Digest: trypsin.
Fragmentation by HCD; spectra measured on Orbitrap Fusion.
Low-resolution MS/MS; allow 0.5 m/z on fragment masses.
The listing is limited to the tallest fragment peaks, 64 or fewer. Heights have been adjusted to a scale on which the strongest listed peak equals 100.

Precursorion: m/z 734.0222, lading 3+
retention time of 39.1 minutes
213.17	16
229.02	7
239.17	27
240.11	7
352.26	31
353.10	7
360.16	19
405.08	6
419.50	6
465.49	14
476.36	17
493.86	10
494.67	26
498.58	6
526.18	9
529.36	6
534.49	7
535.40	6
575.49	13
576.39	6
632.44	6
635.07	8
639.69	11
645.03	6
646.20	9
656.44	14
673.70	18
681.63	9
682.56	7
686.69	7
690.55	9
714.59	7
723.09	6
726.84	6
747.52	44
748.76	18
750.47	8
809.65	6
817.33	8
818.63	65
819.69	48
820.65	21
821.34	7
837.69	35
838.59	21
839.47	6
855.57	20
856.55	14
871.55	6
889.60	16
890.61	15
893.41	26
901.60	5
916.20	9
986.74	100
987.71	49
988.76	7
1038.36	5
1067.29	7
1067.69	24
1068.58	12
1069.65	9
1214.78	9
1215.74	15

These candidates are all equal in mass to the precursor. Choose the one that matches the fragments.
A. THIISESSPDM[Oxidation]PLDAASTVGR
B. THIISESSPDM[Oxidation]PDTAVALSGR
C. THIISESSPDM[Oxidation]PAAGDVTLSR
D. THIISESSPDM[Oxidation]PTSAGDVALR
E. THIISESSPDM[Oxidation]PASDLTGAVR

It's C: THIISESSPDM[Oxidation]PAAGDVTLSR. How many b and y ions does each candidate match? 14 for A, 14 for B, 19 for C, 16 for D and 15 for E.

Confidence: near certain, 99%
Assignments: 239.17 [b2]; 352.26 [b3]; 353.10 [b3+i]; 465.49 [b4]; 476.36 [y4]; 493.86 [y10^2]; 575.49 [y5]; 576.39 [y5+i]; 656.44 [b12^2]; 673.70 [y13^2]; 681.63 [b6]; 690.55 [y6]; 747.52 [y7]; 750.47 [b7-18]; 818.63 [y8]; 837.69 [b8-18]; 838.59 [b8-18+i]; 855.57 [b8]; 871.55 [y9-18]; 889.60 [y9]; 916.20 [y18-18^2]; 986.74 [y10]; 987.71 [y10+i]; 1067.69 [b10]; 1068.58 [b10+i]; 1214.78 [b11]